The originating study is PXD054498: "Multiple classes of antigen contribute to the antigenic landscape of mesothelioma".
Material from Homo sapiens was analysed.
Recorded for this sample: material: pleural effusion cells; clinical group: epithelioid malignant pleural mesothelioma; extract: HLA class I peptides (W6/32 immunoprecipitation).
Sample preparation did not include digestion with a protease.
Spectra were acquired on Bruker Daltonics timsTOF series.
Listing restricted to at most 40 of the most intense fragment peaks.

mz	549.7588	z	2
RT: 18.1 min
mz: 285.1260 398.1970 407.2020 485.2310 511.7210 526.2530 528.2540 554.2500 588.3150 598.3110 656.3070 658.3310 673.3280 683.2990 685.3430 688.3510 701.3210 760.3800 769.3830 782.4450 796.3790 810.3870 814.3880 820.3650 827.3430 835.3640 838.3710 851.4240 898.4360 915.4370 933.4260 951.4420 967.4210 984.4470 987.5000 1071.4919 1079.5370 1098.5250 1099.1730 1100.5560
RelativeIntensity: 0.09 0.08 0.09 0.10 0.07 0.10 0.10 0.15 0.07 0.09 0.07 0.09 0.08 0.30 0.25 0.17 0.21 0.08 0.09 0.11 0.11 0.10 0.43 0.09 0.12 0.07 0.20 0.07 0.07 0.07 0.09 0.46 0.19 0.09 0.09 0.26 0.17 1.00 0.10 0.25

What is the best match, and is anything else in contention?
* FHESLSHEL	0.99

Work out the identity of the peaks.
y3	398.1970
y4	485.2310
y5	598.3110
y6	685.3430
y7	814.3880
y8	951.4420
b2	285.1260
b6	701.3210
b7	838.3710
b8	967.4210
y7-H2O	796.3790
y8-H2O	933.4260
b6-H2O	683.2990
b7-H2O	820.3650
a6	673.3280
a7	810.3870